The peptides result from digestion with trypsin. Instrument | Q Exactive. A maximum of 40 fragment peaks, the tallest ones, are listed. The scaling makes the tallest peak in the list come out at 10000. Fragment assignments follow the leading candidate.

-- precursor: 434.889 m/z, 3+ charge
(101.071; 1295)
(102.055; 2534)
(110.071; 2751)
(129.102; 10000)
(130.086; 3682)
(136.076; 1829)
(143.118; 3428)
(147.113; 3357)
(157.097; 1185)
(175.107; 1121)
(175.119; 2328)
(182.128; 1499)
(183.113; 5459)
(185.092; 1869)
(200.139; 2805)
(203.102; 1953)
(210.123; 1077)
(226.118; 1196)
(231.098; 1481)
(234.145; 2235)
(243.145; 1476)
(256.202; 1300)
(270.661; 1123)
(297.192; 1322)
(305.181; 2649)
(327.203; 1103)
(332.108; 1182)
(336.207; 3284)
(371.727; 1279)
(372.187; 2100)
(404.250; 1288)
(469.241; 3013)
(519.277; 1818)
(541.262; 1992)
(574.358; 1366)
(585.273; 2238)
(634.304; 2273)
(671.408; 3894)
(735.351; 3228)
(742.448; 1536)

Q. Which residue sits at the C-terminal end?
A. Lysine, K.

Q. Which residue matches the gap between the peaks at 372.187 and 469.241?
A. Here the gap is 97.054, a match for proline (P) with its residue mass of 97.053.

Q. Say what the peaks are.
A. 147.113 is y1 +K, 234.145 is y2 +S, 305.181 is y3 +A, 404.250 is y4 +V, 519.277 is y5 +D, 634.304 is y6 +D, 735.351 is y7 +T, 243.145 is b2 +NK, 372.187 is b3 +E, 469.241 is b4 +P, 129.102 is y1-H2O, 130.086 is y1-NH3, 226.118 is b2-NH3, 332.108 is int. TDD, 102.055 is imm. E

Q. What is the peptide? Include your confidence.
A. NKEPVTDDVASK
Confidence in the match: 0.99

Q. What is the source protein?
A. Pentatricopeptide repeat-containing protein At4g35850, mitochondrial (LOC104227648, A0A1U7WVG3, Nicotiana sylvestris), residues 191 to 202; number of other genes with the same peptide: 2.